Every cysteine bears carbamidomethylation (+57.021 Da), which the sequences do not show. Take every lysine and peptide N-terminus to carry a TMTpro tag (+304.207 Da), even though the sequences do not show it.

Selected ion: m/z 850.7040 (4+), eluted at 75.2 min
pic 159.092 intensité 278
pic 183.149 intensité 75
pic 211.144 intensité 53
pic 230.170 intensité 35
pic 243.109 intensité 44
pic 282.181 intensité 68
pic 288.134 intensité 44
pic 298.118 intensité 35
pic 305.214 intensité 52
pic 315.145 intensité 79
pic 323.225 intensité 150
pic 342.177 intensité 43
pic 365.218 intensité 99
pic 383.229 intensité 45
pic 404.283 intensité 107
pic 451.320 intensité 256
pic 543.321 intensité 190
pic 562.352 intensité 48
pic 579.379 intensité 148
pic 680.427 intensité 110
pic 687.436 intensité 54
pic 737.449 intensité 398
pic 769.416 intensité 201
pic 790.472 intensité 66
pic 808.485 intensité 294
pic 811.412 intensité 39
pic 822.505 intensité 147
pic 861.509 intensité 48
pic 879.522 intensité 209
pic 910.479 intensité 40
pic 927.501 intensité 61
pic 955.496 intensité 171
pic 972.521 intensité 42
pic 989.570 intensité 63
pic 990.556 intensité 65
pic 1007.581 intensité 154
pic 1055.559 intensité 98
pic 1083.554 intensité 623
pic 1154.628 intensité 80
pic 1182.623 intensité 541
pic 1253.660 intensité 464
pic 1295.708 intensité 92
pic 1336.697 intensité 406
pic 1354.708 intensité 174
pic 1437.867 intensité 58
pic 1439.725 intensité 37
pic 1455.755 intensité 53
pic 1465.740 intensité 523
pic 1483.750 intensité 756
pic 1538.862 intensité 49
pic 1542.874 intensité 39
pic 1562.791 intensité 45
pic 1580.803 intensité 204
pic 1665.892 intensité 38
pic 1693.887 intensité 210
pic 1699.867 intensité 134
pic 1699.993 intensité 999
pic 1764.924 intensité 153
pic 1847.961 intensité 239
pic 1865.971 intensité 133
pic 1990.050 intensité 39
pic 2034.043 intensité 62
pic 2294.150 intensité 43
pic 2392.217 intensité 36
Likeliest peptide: THPEWQVATEPIATWQNVQAAGTQK
Estimated confidence: confident
PTMs: only the fixed ones
Chemical formula: C140[13C]14H237N37[15N]4O45
Share of listed intensity explained: 78%
Cleavages seen: 20 of 24
Measured neutral mass: 3398.787 Da
Peaks accounted for:
mz,ion
159.092,W immonium
183.149,internal-PI-CO
211.144,internal-PI
243.109,internal-QN
282.181,internal-PIA
288.134,internal-TW
305.214,cleaved tag
315.145,internal-WQ
342.177,internal-QNV
383.229,internal-PIAT
451.320,y1
543.321,b2
562.352,y2-NH3
579.379,y2
680.427,y3
737.449,y4
769.416,b4
790.472,y5-H2O
808.485,y5
861.509,y6-H2O
879.522,y6
927.501,a5
955.496,b5
989.570,y7-H2O
990.556,y7-NH3
1007.581,y7
1055.559,a6
1083.554,b6
1154.628,a7
1182.623,b7
1253.660,b8
1336.697,b9-H2O
1354.708,b9
1455.755,a10
1465.740,b10-H2O
1483.750,b10
1562.791,b11-H2O
1580.803,b11
1665.892,a12
1693.887,b12
1764.924,b13
1847.961,b14-H2O
1865.971,b14
2034.043,b15-H2O
2294.150,b17

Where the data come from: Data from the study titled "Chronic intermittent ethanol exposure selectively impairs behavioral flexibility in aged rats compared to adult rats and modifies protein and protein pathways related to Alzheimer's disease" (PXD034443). The sample under study is from Rattus norvegicus. Experimental condition: material: hippocampus; time: aged (70 weeks old at start); tmt mix: ethanol gavage and water gavage rats; fraction: 4. The peptides result from digestion with trypsin. MS used: Q Exactive HF.